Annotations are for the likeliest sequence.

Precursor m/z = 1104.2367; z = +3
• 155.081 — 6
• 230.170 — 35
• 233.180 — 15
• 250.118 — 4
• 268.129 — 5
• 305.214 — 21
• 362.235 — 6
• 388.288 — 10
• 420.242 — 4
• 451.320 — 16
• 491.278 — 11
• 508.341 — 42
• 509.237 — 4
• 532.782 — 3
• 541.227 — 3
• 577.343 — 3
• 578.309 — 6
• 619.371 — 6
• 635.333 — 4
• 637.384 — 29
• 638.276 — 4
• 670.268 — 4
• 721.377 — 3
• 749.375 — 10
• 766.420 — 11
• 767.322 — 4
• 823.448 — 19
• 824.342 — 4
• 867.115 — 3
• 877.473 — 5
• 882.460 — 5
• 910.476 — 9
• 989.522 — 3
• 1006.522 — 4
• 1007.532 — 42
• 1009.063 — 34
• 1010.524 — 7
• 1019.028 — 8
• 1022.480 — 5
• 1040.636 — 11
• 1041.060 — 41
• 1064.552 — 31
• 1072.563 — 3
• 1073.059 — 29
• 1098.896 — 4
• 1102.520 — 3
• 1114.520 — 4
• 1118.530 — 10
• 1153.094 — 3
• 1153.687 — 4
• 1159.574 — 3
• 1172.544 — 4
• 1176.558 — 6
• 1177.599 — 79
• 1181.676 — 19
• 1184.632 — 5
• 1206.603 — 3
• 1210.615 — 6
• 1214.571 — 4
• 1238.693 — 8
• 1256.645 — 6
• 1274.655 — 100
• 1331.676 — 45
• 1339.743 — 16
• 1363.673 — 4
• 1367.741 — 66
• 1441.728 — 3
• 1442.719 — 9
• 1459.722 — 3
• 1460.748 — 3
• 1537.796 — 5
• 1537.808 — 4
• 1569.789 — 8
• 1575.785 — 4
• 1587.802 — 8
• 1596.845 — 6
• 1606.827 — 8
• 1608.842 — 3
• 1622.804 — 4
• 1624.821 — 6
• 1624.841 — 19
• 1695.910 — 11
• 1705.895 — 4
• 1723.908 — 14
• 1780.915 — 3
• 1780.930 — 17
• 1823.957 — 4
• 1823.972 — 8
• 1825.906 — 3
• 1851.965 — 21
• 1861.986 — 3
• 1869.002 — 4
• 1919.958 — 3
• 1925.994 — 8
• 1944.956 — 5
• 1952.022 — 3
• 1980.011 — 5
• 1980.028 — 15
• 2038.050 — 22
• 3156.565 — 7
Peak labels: 451.320 = y1 | 508.341 = y2 | 637.384 = y3 | 766.420 = y4 | 823.448 = y5 | 910.476 = y6 | 1007.532 = y7 | 1064.552 = y8 | 532.782 = y8++ | 1177.599 = y9 | 1274.655 = y10 | 1331.676 = y11 | 1459.722 = y12 | 1587.802 = y14 | 362.235 = b1 | 491.278 = b2 | 578.309 = b3 | 635.333 = b4 | 749.375 = b5 | 1181.676 = b6 | 1238.693 = b7 | 1367.741 = b8 | 1537.808 = b10 | 1624.841 = b11 | 1723.908 = b12 | 1780.930 = b13 | 1851.965 = b14 | 1980.028 = b15 | 1019.028 = b16++ | 619.371 = y3-H2O | 989.522 = y7-H2O | 1256.645 = y10-H2O | 1441.728 = y12-H2O | 1442.719 = y12-NH3 | 1569.789 = y14-H2O | 1606.827 = b11-H2O | 1705.895 = b12-H2O | 882.460 = b13-NH3++ | 1010.524 = b16-NH3++ | 721.377 = a5 | 1153.687 = a6 | 1339.743 = a8 | 1596.845 = a11 | 1695.910 = a12 | 1823.972 = a14 | 1952.022 = a15 | 155.081 = internal GP | 268.129 = internal GPP(ox) | 509.237 = internal PP(ox)GPSG | 541.227 = internal P(ox)GPSGE | 305.214 = cleaved tag
Assignment: (tmtpro)-GESGNK(tmtpro)GEP(ox)GSVGAQGPP(ox)GPSGEEGK(tmtpro) (prob. 0.75)

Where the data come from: Species: Mus musculus. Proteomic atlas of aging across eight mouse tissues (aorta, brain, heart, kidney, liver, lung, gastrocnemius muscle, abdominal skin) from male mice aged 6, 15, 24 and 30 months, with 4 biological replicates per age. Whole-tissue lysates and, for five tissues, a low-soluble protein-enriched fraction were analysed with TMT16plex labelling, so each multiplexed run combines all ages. Recorded for this sample: strain: C57BL/6J; genotype: wild type; mixed in run: ages 6, 15, 24 and 30 months. Peptides were produced with trypsin as the protease. Acquisition was done on Orbitrap Fusion Lumos.